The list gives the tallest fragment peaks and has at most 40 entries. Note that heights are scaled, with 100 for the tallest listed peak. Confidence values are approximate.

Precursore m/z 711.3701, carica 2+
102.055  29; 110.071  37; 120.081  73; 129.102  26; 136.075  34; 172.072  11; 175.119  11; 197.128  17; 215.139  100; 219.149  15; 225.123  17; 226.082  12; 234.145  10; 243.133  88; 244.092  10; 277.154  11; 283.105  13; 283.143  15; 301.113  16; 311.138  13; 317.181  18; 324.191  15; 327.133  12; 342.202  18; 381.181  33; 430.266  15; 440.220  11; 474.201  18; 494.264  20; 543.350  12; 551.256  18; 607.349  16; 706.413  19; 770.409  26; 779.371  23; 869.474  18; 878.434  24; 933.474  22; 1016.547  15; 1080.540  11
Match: ELVFYYLIM(+15.99)SK
Certainty: high, 99%
Modified residues: oxidation on M9; Chemical formula: C69H104N12O18S; Monoisotopic mass: 1420.7312 Da; Explained intensity: 78%; Bond coverage: 8 of 10; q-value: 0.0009; Neutral mass: 1420.726 Da; Order not fixed by the main ion series: E1-L2, S10-K11
Peaks accounted for: 234.145 = y2, 381.181 = y3, 494.264 = y4, 607.349 = y5, 770.409 = y6, 933.474 = y7, 1080.540 = y8, 243.133 = b2, 342.202 = b3, 129.102 = y1-H2O, 317.181 = y3-CH4SO, 430.266 = y4-CH4SO, 543.350 = y5-CH4SO, 706.413 = y6-CH4SO, 869.474 = y7-CH4SO, 1016.547 = y8-CH4SO, 225.123 = b2-H2O, 324.191 = b3-H2O, 102.055 = a1, 215.139 = a2, 277.154 = YL internal, 283.143 = FY-CO internal, 311.138 = FY internal, 327.133 = YY internal, 440.220 = YYL internal, 474.201 = FYY internal, 120.081 = immonium F, 136.075 = immonium Y

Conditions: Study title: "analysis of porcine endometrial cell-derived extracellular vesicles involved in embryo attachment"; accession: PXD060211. The sample under study is from Sus scrofa domesticus. Conditions of this sample: strain: primary endometrial cells; material: extracellular vesicles from cell culture medium; medium: DMEM without fetal bovine serum. The enzyme used for digestion was trypsin. Measurements were performed with Q Exactive as the instrument.